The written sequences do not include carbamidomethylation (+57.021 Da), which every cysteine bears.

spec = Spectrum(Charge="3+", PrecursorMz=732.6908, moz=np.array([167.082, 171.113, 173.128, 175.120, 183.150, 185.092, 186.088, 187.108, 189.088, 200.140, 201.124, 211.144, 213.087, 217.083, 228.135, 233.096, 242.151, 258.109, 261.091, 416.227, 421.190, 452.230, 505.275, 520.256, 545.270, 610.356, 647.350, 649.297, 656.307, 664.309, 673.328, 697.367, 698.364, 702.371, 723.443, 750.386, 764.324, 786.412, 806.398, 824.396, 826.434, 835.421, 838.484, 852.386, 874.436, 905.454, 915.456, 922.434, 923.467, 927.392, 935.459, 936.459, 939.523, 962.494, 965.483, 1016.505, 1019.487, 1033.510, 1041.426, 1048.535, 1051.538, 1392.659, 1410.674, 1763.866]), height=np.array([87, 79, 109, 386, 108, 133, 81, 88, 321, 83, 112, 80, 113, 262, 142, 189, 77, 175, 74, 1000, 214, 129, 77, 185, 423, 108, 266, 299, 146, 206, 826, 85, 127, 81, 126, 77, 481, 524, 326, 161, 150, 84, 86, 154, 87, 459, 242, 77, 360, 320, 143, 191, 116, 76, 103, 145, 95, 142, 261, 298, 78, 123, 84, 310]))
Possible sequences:
- EMLEAHLVQETEIQEPGSR	0.99
Modifications: none
Chemical formula: C92H150N26O34S
Calculated monoisotopic mass: 2195.0528 Da
Error: -1.0 ppm
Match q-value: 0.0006
Measured neutral mass: 2195.051 Da
Labelled peaks:
y1: 175.12
y4: 416.23
y5: 545.27
y6: 673.33
y7: 786.41
y8: 915.46
y9: 1016.51
b2: 261.09
b7: 824.40
b8: 923.47
b12: 1410.67
y6-NH3: 656.31
b8-H2O: 905.45
b9-H2O: 1033.51
b12-H2O: 1392.66
a2: 233.10
internal VQ-CO: 200.14
internal VQ: 228.14
internal IQ: 242.15
internal QE: 258.11

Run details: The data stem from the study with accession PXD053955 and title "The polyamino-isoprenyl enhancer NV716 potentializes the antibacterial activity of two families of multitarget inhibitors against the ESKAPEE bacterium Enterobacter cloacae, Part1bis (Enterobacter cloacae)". The sample was prepared from Enterobacter cloacae. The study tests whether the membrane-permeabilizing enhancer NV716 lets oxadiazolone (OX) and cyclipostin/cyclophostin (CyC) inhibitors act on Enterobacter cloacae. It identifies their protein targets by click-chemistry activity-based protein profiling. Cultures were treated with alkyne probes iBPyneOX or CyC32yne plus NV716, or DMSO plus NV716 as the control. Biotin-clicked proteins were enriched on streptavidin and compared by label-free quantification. The sample: strain: ATCC 23355; material: cell lysate; extract: streptavidin enrichment of click-labelled proteins. The digesting enzyme was trypsin. Acquired on Q Exactive Plus. Fragment peaks have been charge-reduced to 1+ wherever their charge could be determined.